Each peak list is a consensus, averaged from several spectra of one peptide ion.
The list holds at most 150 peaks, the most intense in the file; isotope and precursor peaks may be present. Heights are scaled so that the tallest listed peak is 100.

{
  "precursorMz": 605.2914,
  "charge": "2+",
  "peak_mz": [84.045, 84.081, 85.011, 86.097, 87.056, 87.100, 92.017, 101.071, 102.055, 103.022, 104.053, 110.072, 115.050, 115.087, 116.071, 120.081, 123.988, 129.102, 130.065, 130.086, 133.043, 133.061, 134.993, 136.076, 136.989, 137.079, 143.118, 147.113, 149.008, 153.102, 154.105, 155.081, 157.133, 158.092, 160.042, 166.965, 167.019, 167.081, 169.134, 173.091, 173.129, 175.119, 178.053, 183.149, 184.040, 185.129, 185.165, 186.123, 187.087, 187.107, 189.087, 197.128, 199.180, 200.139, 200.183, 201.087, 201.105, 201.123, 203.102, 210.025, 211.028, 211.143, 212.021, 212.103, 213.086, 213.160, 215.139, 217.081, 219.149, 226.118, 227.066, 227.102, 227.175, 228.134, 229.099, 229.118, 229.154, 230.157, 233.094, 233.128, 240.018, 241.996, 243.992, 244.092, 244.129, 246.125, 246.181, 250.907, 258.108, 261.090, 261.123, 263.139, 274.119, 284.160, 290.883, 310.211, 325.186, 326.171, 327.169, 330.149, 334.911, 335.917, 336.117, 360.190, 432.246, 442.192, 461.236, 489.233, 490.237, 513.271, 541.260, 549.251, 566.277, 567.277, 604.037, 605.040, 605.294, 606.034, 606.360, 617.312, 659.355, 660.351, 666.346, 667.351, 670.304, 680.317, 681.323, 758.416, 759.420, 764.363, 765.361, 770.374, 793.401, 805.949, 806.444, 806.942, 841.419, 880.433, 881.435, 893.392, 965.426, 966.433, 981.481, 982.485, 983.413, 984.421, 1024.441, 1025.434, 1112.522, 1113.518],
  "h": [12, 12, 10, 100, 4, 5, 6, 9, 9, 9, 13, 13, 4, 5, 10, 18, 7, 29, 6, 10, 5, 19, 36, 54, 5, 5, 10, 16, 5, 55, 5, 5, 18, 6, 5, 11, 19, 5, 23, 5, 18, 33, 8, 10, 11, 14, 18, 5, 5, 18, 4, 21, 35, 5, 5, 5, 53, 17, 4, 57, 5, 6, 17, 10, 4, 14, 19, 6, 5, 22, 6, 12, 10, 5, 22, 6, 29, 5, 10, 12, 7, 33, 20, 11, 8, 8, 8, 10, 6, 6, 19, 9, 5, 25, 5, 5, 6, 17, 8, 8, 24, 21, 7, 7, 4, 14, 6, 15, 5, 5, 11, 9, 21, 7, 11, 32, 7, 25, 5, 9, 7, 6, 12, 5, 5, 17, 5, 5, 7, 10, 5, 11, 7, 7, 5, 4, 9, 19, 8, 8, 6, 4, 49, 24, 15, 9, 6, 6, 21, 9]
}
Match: PMTSLNPYMR
Reliability: 99%
Molecular formula: C52H84N14O15S2
Calculated mass: 1208.5682 Da
Cleavages seen: 7 of 9
Fragment assignments:
m/z 175.119: y1
m/z 566.277: y4
m/z 680.317: y5
m/z 793.401: y6
m/z 880.433: y7
m/z 981.481: y8
m/z 1112.522: y9
m/z 229.099: b2
m/z 330.149: b3
m/z 158.092: y1-NH3
m/z 549.251: y4-NH3
m/z 201.105: a2
m/z 605.294: parent++
m/z 325.186: internal LNP
m/z 86.097: imm(L/I)
m/z 87.056: imm(N)
m/z 104.053: imm(M)
m/z 136.076: imm(Y)
m/z 87.100: imm(L/I) iso1
m/z 137.079: imm(Y) iso1
m/z 567.277: y4 iso1
m/z 681.323: y5 iso1
m/z 881.435: y7 iso1
m/z 982.485: y8 iso1
m/z 1113.518: y9 iso1

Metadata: Sample organism: Escherichia coli. Dissociation method: HCD.